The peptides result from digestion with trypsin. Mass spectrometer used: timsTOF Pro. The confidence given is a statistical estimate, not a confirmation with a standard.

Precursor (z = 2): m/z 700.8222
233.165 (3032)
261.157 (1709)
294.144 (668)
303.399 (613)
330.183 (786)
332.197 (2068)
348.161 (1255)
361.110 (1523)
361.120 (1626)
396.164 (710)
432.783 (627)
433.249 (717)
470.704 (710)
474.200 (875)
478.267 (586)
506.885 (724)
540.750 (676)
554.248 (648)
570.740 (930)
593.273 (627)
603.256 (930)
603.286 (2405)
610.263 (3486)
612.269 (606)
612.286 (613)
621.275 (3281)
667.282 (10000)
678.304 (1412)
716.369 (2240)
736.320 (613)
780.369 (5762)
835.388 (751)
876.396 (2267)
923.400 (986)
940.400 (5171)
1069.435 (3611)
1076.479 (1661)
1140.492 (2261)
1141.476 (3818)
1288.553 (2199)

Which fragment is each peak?
y6 at 610.26, y7 at 667.28, y8 at 780.37, y9 at 940.40, y9++ at 470.70, y10 at 1069.44, y11 at 1140.49, y11++ at 570.74, b2 at 261.16, b3 at 332.20, b5 at 621.28, y7-CH4SO at 603.29, y8-CH4SO at 716.37, y9-CH4SO at 876.40, y11-CH4SO at 1076.48, b5-H2O at 603.26, a2 at 233.17, a5 at 593.27, AEC[+57.0215] internal at 361.12, AEC[+57.0215]L internal at 474.20

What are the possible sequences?
IFAEC[+57.0215]LGGGM[+15.9949]SSR, almost certain

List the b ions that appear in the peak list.
b2, b3 and b5.

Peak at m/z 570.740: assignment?
It is y11++ at m/z 570.740: the last 11 residues (AECLGGGMSSR), charge 2+.

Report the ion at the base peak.
You are looking at y7 at m/z 667.282, which corresponds to the last 7 residues (GGGMSSR), charge 1+.

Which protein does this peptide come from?
Zinc protease (CCNA_03509, A0A0H3CBS2), residues 258 to 270.